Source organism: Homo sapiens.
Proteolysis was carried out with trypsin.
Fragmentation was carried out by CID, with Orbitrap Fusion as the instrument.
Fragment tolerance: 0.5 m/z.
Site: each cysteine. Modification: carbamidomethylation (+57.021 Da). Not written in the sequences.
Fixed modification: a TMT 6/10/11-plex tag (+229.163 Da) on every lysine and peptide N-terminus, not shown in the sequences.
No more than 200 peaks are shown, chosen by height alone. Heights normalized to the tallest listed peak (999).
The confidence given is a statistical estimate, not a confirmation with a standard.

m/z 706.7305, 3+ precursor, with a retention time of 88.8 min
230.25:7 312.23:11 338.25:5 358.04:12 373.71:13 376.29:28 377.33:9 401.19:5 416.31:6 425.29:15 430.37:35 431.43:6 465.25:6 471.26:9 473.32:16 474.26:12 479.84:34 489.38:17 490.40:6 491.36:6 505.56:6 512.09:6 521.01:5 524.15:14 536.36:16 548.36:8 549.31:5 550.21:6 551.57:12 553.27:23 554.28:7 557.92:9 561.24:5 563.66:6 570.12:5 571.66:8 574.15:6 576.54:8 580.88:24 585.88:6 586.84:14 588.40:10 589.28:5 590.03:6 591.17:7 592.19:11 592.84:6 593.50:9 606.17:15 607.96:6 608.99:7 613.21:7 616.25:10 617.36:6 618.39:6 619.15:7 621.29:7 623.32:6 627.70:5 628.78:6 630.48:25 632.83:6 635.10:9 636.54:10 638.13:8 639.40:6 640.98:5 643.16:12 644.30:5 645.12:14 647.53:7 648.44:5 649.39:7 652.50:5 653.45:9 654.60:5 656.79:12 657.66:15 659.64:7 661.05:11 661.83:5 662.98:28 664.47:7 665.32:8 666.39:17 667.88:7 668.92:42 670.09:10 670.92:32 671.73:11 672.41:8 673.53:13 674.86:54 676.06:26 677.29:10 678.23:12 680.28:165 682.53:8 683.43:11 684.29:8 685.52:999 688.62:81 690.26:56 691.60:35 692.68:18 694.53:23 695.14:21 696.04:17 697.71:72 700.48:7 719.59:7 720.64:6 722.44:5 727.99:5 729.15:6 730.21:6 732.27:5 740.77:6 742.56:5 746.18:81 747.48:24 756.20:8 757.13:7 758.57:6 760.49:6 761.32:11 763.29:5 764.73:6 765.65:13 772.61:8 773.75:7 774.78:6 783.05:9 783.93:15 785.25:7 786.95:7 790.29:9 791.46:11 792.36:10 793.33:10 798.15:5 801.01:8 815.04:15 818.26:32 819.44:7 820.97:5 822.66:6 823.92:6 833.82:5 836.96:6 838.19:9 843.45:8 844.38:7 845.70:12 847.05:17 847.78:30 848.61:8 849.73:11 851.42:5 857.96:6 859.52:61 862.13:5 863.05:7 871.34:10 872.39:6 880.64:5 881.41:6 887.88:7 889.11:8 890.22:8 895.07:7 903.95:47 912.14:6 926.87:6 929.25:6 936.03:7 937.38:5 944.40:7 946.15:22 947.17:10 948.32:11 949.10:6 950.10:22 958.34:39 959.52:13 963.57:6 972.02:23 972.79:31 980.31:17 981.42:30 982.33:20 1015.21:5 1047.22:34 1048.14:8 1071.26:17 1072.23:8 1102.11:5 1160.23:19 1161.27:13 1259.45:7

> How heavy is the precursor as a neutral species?
Mass (neutral) 2117.170 Da, computed as (m/z − 1.00728) × 3.

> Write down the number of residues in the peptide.
Length: 17 residues.

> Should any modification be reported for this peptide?
No.

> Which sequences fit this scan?
GGSPFAIVITQQHQIHR
Confidence in the match: 0.99

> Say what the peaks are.
- b8++, 479.84
- y4+, 553.27
- y4+ isotope, 554.28
- y9++, 580.88
- y10++, 630.48
- y5+, 690.26
- b6+, 746.18
- y6+, 818.26
- y6+ isotope, 819.44
- b15++, 903.95
- y7+, 946.15
- y7+ isotope, 947.17
- b8+, 958.34
- b8+ isotope, 959.52
- y8+, 1047.22
- y8+ isotope, 1048.14

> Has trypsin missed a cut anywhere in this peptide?
The peptide contains none.

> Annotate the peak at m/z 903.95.
That peak, m/z 903.95, is b15++: the first 15 residues (GGSPFAIVITQQHQI), charge 2+.